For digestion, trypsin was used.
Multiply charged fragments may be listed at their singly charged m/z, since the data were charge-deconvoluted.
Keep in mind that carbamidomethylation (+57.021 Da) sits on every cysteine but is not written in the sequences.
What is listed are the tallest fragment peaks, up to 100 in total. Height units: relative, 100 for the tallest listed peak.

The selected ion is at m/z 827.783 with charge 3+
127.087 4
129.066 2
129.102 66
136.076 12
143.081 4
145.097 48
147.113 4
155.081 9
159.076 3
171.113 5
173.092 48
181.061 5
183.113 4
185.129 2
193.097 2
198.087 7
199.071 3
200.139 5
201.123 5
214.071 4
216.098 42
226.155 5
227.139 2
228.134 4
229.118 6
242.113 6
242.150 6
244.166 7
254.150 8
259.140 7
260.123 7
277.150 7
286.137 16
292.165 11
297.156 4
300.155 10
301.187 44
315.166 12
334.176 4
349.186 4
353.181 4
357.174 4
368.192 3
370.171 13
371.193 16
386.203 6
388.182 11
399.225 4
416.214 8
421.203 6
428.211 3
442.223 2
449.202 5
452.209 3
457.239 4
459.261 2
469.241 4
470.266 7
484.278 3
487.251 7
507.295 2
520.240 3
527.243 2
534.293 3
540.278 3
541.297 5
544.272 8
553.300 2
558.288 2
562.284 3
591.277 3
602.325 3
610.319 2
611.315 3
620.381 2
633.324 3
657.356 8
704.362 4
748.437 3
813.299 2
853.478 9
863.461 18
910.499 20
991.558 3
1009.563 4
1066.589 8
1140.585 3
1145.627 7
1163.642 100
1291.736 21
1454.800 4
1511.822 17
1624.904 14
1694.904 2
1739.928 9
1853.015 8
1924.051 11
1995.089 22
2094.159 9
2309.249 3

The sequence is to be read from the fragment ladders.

The precursor ion (m/z 827.783, charge 3+) has a neutral mass of 2480.327 Da.

y series read C-terminus first; origin at water plus a proton (19.018):
y1 147.113: +128.095 = K
y2 244.166: +97.053 = P
y3 301.187: +57.021 = G
y4 416.214: +115.027 = D
y5 544.272: +128.058 = Q
y6 657.356: +113.084 = L/I
y8 853.478: +196.122 = perhaps P + V (order unknown)
y9 910.499: +57.021 = G
y10 1009.563: +99.064 = V
y11 1066.589: +57.026 = G
y12 1163.642: +97.053 = P
y13 1291.736: +128.094 = K
y14 1454.800: +163.064 = Y
y15 1511.822: +57.022 = G
y16 1624.904: +113.082 = L/I
y17 1739.928: +115.024 = D
y18 1853.015: +113.087 = L/I
y19 1924.051: +71.036 = A
y20 1995.089: +71.038 = A
y21 2094.159: +99.070 = V
y23 2309.249: +215.090 = perhaps N + T, or Q + S (order unknown)
Last y ion to MH+: 172.09 = perhaps A + T (order unknown)

With a proton (1.007) as the starting point, the b ladder from the N-terminus reads:
b2 173.092: +172.085 = perhaps A + T (order unknown)
b3 260.123: +87.031 = S
b4 388.182: +128.059 = Q
b5 487.251: +99.069 = V
b6 558.288: +71.037 = A

Result: <172.085>SQVAALDLGYKPGVG<196.122>LQDGPK, incomplete where a mass is shown. Read L as L or I.

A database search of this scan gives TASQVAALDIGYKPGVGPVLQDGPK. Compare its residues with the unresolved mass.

The gap of 172.085 is TA, calculated 172.085.
The gap of 196.122 is PV, calculated 196.121.
Whole peptide: calculated 2480.327 Da, measured 2480.327.

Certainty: firm
Fragment matches: 129.102 y1-H2O, 136.076 Y immonium, 143.081 int(AA), 145.097 a2, 147.113 y1, 155.081 b2-H2O, 159.076 int(AS), 171.113 int(VA), 173.092 b2, 185.129 int(AL), 198.087 int(SQ-H2O), 200.139 int(QV-CO), 201.123 int(LD-CO), 216.098 int(SQ), 226.155 y2-H2O, 227.139 y2-NH3, 228.134 int(QV), 229.118 int(LD), 242.113 b3-H2O, 242.150 int(LQ), 244.166 y2, 254.150 int(PGV), 260.123 b3, 286.137 int(DIG), 292.165 int(YK), 297.156 int(SQV-H2O), 300.155 int(ALD), 301.187 y3, 315.166 int(SQV), 334.176 int(IGY), 349.186 int(GYK), 357.174 int(LQD), 370.171 b4-H2O, 371.193 int(AALD), 386.203 int(ASQV), 388.182 b4, 399.225 int(LDIG), 416.214 y4, 449.202 int(DIGY), 469.241 b5-H2O, 487.251 b5, 507.295 int(PGVGPV), 527.243 y5-NH3, 540.278 b6-H2O, 544.272 y5, 553.300 int(PVLQD), 558.288 b6, 610.319 int(PVLQDG), 611.315 b7-H2O, 657.356 y6, 853.478 y8, 863.461 b18^2, 910.499 y9, 991.558 y10-H2O, 1009.563 y10, 1066.589 y11, 1145.627 y12-H2O, 1163.642 y12, 1291.736 y13, 1454.800 y14, 1511.822 y15, 1624.904 y16, 1739.928 y17, 1853.015 y18, 1924.051 y19, 1995.089 y20, 2094.159 y21, 2309.249 y23